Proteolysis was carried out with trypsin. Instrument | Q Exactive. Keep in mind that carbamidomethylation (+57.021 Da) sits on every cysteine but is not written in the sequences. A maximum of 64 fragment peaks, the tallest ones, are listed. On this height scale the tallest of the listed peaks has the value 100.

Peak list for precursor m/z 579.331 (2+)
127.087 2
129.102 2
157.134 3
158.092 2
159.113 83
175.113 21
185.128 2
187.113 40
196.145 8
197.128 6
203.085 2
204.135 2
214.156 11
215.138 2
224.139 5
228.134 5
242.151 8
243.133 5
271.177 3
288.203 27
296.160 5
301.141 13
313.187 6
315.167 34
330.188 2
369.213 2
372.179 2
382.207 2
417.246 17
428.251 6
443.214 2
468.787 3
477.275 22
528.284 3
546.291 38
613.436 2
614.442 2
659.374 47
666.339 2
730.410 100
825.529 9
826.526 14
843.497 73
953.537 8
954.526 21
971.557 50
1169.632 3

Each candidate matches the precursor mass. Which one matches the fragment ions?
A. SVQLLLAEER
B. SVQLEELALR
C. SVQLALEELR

C (SVQLALEELR). Matched b and y ions stand at 5 for A, 6 for B and 10 for C.

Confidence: 0.99
What each peak is: 288.203 is y2, 417.246 is y3, 546.291 is y4, 659.374 is y5, 330.188 is y5++, 730.410 is y6, 843.497 is y7, 971.557 is y8, 315.167 is b3, 428.251 is b4, 158.092 is y1-NH3, 271.177 is y2-NH3, 953.537 is y8-H2O, 954.526 is y8-NH3, 477.275 is y8-H2O++, 159.113 is a2, 157.134 is int(LA-CO), 185.128 is int(LA), 214.156 is int(QL-CO), 215.138 is int(LE-CO), 228.134 is int(VQ), 242.151 is int(QL), 243.133 is int(LE), 313.187 is int(QLA), 372.179 is int(LEE), 443.214 is int(ALEE)